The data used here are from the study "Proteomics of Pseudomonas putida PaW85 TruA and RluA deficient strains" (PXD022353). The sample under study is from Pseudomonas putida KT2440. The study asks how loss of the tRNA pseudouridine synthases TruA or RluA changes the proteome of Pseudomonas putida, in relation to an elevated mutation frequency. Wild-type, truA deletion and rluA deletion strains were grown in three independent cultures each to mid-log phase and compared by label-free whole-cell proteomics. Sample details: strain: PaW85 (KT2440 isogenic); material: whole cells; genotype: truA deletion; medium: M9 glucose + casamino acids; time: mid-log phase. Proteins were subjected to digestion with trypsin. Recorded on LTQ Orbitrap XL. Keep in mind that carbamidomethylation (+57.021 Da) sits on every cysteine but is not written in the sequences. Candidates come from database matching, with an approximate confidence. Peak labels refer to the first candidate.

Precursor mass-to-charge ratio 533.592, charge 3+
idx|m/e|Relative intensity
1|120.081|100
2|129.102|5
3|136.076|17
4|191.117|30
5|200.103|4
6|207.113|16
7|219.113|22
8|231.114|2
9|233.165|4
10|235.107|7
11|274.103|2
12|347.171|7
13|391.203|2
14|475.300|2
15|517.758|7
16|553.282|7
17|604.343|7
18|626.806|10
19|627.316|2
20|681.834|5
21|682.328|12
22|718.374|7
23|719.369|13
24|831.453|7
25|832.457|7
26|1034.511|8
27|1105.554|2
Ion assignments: y4 = 475.30 | y5 = 604.34 | y6 = 719.37 | y7 = 832.46 | y9 = 1034.51 | y9(2+) = 517.76 | y10 = 1105.55 | y10(2+) = 553.28 | y11(2+) = 626.81 | b2 = 219.11 | b3 = 347.17 | y1-H2O = 129.10 | y12-H2O(2+) = 681.83 | y12-NH3(2+) = 682.33 | a2 = 191.12 | int AQ = 200.10 | int ASD = 274.10 | immonium F = 120.08
Suggested sequence: FAQFASDLDEATRK
Conf.: 90%
Close rivals: none in contention
Calculated monoisotopic mass: 1597.7736 Da | Share of listed intensity explained: 80% | Cleavages seen: 8 of 13 | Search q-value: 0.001 | From protein: ATP synthase subunit alpha (atpA, Q88BX2) | Protein positions: 407-420 | Measured neutral mass: 1597.754 Da